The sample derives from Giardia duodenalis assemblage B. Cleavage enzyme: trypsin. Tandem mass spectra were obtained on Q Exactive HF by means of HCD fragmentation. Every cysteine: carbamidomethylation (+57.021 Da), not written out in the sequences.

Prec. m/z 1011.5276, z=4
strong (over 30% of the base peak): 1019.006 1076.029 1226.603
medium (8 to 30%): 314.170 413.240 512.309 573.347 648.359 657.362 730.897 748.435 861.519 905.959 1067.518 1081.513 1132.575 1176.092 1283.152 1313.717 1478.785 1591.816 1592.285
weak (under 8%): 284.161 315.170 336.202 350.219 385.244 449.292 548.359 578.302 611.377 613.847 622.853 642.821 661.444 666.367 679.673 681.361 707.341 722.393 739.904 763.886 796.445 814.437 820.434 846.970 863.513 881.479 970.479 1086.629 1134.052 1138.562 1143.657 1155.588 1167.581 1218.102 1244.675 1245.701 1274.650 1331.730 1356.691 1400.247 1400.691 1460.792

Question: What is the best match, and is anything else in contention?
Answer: AEIVVVHLPQGTSFLTSLNPEGNLLEEPICPDELRR [high, 99%]

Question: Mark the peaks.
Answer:
mz,ion
314.170,b3
336.202,int VVH
350.219,int VHL
385.244,a4
413.240,b4
512.309,b5
573.347,y4
578.302,y9++
611.377,b6
613.847,b12-H2O++
622.853,b12++
642.821,y10++
657.362,b13-H2O++
666.367,b13++
679.673,y17+++
707.341,y11++
730.897,b14-H2O++
739.904,b14++
748.435,b7
763.886,y12++
796.445,b15++
820.434,y13++
846.970,b16++
861.519,b8
881.479,b17-H2O++
905.959,y15++
970.479,y16++
1019.006,y17++
1067.518,y18-NH3++
1076.029,y18++
1086.629,b10
1132.575,y19++
1138.562,y9-NH3
1143.657,b11
1155.588,y9
1167.581,y20-NH3++
1176.092,y20++
1218.102,y21-NH3++
1226.603,y21++
1274.650,y22-NH3++
1283.152,y22++
1313.717,b13-H2O
1331.730,b13
1356.691,y23++
1460.792,b14-H2O
1478.785,b14

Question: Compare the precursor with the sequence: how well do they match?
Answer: The calculated m/z equals 1011.5281; accordingly, the error equals -0.5 ppm.

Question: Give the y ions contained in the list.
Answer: y4, y9, y10, y11, y12, y13, y15, y16, y17, y18, y19, y20, y21, y22 and y23.

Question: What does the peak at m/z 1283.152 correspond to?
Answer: m/z 1283.152: y22++, the last 22 residues (LTSLNPEGNLLEEPICPDELRR), charge 2+.

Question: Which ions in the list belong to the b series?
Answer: b3, b4, b5, b6, b7, b8, b10, b11, b12, b13, b14, b15 and b16.